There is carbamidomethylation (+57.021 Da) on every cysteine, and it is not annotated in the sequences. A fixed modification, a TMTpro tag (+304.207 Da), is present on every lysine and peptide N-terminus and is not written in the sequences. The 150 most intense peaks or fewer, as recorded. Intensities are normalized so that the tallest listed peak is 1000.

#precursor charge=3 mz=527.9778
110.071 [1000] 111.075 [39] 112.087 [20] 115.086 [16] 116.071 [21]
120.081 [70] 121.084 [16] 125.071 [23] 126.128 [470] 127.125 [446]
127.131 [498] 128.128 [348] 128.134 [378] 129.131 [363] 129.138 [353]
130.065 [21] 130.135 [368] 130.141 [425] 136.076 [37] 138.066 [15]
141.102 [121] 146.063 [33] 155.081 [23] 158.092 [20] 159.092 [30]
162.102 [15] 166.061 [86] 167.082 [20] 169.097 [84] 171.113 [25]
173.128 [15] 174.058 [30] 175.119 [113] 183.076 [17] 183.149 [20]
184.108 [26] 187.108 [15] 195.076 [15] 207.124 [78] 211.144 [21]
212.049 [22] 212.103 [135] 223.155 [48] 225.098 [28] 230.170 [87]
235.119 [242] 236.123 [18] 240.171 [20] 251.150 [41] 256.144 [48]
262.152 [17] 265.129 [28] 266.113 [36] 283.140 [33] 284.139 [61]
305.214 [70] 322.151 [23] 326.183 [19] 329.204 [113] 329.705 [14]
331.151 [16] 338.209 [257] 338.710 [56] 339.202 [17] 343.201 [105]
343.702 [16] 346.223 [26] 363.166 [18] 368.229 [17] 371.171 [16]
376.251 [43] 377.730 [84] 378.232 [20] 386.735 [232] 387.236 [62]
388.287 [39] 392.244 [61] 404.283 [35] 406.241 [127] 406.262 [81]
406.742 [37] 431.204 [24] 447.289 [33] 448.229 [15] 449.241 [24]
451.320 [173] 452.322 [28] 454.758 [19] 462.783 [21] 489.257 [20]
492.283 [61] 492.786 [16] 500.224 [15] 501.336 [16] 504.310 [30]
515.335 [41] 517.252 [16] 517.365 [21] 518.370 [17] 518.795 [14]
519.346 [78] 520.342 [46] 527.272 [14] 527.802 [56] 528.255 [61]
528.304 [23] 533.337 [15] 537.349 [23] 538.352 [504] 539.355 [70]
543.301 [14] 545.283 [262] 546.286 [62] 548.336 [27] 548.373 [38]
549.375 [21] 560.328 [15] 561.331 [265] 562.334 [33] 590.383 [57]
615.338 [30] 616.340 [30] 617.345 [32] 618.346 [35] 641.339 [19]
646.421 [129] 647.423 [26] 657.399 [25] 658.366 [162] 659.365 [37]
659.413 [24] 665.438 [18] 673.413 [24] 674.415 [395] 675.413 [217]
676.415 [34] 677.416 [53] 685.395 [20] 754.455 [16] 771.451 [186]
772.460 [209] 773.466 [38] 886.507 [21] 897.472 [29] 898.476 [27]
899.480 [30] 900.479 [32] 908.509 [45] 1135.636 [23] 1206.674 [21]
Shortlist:
* AAGGLHLLPWSR (0.99)
Chemical formula: C67[13C]7H117N19[15N]2O17
Error: +0.2 ppm
Bonds covered: 11 of 11
Fragment matches: 175.12 y1 +R, 262.15 y2 +S, 448.23 y3 +W, 545.28 y4 +P, 658.37 y5 +L, 771.45 y6 +L, 908.51 y7 +H, 454.76 y7++, 1135.64 y10 +GGL, 1206.67 y11 +A, 376.25 b1 +A, 447.29 b2 +A, 504.31 b3 +G, 561.33 b4 +G, 674.42 b5 +L, 406.24 b6++ +H, 462.78 b7++ +L, 158.09 y1-NH3, 431.20 y3-NH3, 527.27 y4-H2O, 641.34 y5-NH3, 533.34 a4, 646.42 a5, 371.17 internal PWS, 110.07 Imm-H, 112.09 Imm-R-NH3, 159.09 Imm-W, 305.21 whole tag, 126.13 tag reporter, 127.13 tag reporter, 127.13 tag reporter, 128.13 tag reporter, 128.13 tag reporter, 129.13 tag reporter, 129.14 tag reporter, 130.14 tag reporter, 130.14 tag reporter, 111.08 Imm-H isotope, 406.74 b6++ isotope, 546.29 y4 isotope, 562.33 b4 isotope, 647.42 a5 isotope, 659.37 y5 isotope, 675.41 b5 isotope, 676.42 b5 2nd isotope

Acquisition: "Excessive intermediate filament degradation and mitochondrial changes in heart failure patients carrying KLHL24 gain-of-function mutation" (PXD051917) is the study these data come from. The origin of the sample is Homo sapiens. The peptides come from proteins digested with trypsin. Peptides were fragmented with HCD and the spectra were recorded on Orbitrap Exploris 480.